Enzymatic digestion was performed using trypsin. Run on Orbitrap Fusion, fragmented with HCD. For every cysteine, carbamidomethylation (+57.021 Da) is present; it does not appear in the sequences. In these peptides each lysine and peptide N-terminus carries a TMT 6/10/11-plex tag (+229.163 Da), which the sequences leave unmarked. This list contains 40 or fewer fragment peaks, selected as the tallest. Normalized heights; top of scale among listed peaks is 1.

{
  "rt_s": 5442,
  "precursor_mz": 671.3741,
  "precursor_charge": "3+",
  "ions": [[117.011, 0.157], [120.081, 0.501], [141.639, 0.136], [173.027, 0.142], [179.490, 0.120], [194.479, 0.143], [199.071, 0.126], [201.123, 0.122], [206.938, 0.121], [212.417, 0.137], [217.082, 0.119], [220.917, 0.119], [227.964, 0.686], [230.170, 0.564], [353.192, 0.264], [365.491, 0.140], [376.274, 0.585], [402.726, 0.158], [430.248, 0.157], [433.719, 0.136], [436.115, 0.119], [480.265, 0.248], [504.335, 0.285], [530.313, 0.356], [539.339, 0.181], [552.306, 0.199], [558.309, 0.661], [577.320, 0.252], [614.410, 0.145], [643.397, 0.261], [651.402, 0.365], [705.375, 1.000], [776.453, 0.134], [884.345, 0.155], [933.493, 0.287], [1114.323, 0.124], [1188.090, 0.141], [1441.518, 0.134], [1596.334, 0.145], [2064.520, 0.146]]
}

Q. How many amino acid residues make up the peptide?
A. 13 residues.

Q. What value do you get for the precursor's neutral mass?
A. In daltons, 2011.100, from (m/z − 1.00728) × 3.

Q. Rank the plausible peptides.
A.
* AEFQVELSEVFQK, 0.99

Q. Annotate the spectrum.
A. y1 at 376.27, y2 at 504.34, y3 at 651.40, b2 at 430.25, b3 at 577.32, b4 at 705.38, b6 at 933.49, imm. F at 120.08, cleaved tag at 230.17

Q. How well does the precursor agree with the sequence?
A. Calculated m/z 671.3750 implies an error of -1.3 ppm.

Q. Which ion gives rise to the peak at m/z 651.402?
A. m/z 651.402, ion y3, the last 3 residues (FQK), charge 1+.